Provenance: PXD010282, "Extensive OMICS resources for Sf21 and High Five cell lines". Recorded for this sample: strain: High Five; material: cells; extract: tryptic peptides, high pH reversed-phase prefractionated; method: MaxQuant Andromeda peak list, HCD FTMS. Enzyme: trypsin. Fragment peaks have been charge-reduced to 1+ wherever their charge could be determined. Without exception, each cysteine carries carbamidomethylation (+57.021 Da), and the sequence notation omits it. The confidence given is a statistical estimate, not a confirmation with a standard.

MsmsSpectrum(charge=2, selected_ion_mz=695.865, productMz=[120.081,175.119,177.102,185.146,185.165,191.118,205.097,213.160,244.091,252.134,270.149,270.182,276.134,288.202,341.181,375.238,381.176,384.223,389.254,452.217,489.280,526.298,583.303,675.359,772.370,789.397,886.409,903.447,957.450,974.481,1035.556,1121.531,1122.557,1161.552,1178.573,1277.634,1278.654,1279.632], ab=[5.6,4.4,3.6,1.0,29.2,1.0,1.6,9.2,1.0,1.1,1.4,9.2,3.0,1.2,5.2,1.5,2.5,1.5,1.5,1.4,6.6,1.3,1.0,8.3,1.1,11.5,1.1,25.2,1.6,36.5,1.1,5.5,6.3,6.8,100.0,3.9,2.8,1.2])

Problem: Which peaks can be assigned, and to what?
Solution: F immonium 120.08, y(1) 175.12, int. GF-CO 177.10, a(2) 185.17, int. GF 205.10, b(2) 213.16, b(3) 270.18, int. GFA 276.13, y(2) 288.20, y(3) 375.24, y(7)++ 452.22, y(4) 489.28, y(5) 675.36, y(6)-NH3 772.37, y(6) 789.40, y(7)-NH3 886.41, y(7) 903.45, y(8)-NH3 957.45, y(8) 974.48, y(9) 1121.53, y(10)-NH3 1161.55, y(10) 1178.57, y(11) 1277.63

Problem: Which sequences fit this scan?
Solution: IVGFANNWNSLR, confident

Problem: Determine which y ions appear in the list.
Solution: y1, y2, y3, y4, y5, y6, y7, y8, y9, y10 and y11.